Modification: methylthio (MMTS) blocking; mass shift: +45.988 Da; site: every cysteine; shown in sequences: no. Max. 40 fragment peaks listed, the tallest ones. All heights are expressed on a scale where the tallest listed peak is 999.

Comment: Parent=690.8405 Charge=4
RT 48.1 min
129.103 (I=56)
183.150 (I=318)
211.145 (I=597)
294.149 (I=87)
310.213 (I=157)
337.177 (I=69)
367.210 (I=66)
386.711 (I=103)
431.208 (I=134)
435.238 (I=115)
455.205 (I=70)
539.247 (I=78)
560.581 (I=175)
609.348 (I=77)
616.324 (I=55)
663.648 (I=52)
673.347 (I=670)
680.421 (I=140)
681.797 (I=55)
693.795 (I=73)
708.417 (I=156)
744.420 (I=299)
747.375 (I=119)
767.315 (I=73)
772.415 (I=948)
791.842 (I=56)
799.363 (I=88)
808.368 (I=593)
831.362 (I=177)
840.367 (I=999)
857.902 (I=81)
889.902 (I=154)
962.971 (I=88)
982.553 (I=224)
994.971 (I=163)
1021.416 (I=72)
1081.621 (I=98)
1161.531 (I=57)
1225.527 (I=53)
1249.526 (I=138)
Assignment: RIM[+15.9949]GAAGVPLVPGYHGHEQDIDHM[+15.9949]K (90%)
Modified residues: oxidation on M3 and oxidation on M24 | Monoisotopic mass: 2759.3272 Da | Share of listed intensity explained: 90% | Precursor neutral mass: 2759.333 Da | Order not fixed by the main ion series: R1-A6, G13-Y14, G16-D22, M24-K25
Assigned peaks:
ion	m/z
y2+	294.15
y3+	431.21
y10+	1225.53
y11++	681.80
y13++	791.84
y14++	840.37
y14+++	560.58
y15++	889.90
y17++	994.97
y17+++	663.65
b6+	616.32
b7+	673.35
b7++	337.18
b8+	772.42
b8++	386.71
b9++	435.24
b10+	982.55
b11+	1081.62
y1-H2O+	129.10
y3-CH4SO+	367.21
y10-CH4SO+	1161.53
y14-CH4SO++	808.37
y14-H2O++	831.36
y15-CH4SO++	857.90
y17-CH4SO++	962.97
b8-CH4SO+	708.42
b13-H2O++	609.35
a8+	744.42
int. PL-CO	183.15
int. PL	211.15
int. VPL	310.21
int. PGYH	455.21

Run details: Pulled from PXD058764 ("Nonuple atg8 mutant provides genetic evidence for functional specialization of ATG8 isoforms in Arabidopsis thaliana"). The sample comes from Arabidopsis thaliana. Sample details: strain: Col-0; material: seedlings, 7-day-old; extract: streptavidin pull-down of biotinylated proteins, on-bead trypsin digest. Digestion: trypsin. The spectra come from Orbitrap Exploris 480, and fragmentation was by HCD.